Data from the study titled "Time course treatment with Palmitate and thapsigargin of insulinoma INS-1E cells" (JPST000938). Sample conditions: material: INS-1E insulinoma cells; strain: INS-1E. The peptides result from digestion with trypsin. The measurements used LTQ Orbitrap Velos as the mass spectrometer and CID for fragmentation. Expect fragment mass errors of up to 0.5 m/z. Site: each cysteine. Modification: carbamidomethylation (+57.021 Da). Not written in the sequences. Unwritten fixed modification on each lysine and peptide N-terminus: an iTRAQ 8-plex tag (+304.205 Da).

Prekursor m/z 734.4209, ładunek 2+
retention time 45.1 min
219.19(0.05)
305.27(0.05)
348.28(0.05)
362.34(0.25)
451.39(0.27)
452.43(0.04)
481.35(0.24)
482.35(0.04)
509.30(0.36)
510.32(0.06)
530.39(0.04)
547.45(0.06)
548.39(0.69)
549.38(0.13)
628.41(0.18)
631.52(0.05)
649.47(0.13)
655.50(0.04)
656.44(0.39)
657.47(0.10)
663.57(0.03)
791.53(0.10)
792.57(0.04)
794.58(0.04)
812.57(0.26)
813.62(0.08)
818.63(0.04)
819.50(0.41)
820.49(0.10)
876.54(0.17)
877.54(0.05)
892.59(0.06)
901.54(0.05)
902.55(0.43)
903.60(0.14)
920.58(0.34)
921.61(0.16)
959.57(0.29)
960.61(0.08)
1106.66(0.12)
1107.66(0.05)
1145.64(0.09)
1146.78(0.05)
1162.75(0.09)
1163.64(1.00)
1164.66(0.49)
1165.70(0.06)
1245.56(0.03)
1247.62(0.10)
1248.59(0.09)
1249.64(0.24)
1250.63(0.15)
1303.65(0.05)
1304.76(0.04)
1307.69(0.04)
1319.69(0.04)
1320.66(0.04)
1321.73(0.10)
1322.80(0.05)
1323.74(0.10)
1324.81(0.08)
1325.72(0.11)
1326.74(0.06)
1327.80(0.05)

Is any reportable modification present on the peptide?
Nope.

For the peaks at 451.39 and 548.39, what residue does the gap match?
Gap: 97.00 | Match: proline (P) | Residue mass: 97.05

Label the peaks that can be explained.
{"y2": 548.39, "b5-H2O": 902.55, "b4": 819.50, "b3": 656.44, "b2": 509.30, "b5": 920.58, "y5": 959.57, "y1": 451.39, "y4": 812.57, "b1": 362.34, "a2": 481.35, "a3": 628.41, "b5 isotope": 921.61, "b5-H2O isotope": 903.60, "y2 isotope": 549.38, "y3": 649.47, "y6": 1106.66, "b4 isotope": 820.49, "b3 isotope": 657.47, "a4": 791.53, "y5 isotope": 960.61, "y4 isotope": 813.62, "a5": 892.59, "b2 isotope": 510.32, "y6 isotope": 1107.66, "y3-H2O": 631.52, "y2-H2O": 530.39, "y1 isotope": 452.43, "y4-H2O": 794.58}

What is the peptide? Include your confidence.
1. GFFYTPK (99%)

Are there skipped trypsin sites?
Zero.

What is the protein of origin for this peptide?
Insulin-1 (Ins1, P01322, Rattus norvegicus), residues 47 to 53.